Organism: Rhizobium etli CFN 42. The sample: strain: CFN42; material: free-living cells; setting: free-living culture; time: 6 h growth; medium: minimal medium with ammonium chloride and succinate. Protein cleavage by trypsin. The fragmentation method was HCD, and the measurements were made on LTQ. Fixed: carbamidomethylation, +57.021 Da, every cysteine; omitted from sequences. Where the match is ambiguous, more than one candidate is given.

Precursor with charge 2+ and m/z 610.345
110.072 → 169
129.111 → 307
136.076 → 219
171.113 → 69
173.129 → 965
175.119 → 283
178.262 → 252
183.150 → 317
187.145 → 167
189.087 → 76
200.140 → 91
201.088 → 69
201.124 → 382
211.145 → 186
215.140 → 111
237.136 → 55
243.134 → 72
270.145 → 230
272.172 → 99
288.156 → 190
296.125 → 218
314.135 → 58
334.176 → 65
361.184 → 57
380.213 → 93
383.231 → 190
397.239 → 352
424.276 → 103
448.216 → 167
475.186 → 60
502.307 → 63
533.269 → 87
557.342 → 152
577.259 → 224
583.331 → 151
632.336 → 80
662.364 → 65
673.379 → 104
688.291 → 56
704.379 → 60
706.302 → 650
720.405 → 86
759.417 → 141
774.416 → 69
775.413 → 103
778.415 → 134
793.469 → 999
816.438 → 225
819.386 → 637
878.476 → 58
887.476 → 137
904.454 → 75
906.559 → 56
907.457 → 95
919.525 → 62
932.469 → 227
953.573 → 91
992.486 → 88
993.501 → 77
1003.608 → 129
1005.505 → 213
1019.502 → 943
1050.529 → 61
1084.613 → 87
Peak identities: 175.12 (y1) | 583.33 (y5) | 793.47 (y7) | 397.24 (y7(2+)) | 906.56 (y8) | 1003.61 (y9) | 502.31 (y9(2+)) | 314.14 (b3) | 296.13 (b3-H2O) | 189.09 (a2) | 110.07 (H immonium)
Possible peptides:
  DTPLPITVHAR, probability 99%
Modified residues: none; Molecular formula: C54H90N16O16; Monoisotopic mass: 1218.6721 Da; Intensity explained: 21%; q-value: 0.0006; Precursor neutral mass: 1218.675 Da; Order not fixed by the main ion series: D1-T2, P5-I6, T7-A10
Probably co-isolated: SISLIEESGER (2+), giving 201.12 (b2) | 288.16 (b3) | 361.18 (y3) | 448.22 (y4) | 577.26 (y5) | 706.30 (y6) | 819.39 (y7) | 932.47 (y8) | 1019.50 (y9)